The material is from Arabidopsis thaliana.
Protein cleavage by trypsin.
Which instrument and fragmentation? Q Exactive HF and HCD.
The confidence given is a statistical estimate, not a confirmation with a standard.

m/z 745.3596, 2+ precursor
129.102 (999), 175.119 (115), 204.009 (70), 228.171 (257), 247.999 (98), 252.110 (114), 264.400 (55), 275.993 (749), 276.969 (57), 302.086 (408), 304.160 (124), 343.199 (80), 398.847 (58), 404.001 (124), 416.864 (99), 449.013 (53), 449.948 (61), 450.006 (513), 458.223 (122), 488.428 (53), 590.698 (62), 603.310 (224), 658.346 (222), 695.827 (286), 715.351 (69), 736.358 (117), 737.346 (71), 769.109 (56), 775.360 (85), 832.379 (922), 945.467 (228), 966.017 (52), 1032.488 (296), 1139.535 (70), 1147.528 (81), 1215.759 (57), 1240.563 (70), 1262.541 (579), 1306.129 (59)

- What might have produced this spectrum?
  VKDDSIGGDAVEER [0.99]

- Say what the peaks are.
  y1 = 175.119; b2 = 228.171; y2 = 304.160; b3 = 343.199; b4 = 458.223; y5 = 603.310; b6 = 658.346; y13++ = 695.827; b7 = 715.351; precursor-H2O++ = 736.358; y7 = 775.360; y8 = 832.379; y9 = 945.467; y10 = 1032.488; y11 = 1147.528; y12 = 1262.541

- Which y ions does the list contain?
  y1, y2, y5, y7, y8, y9, y10, y11, y12 and y13.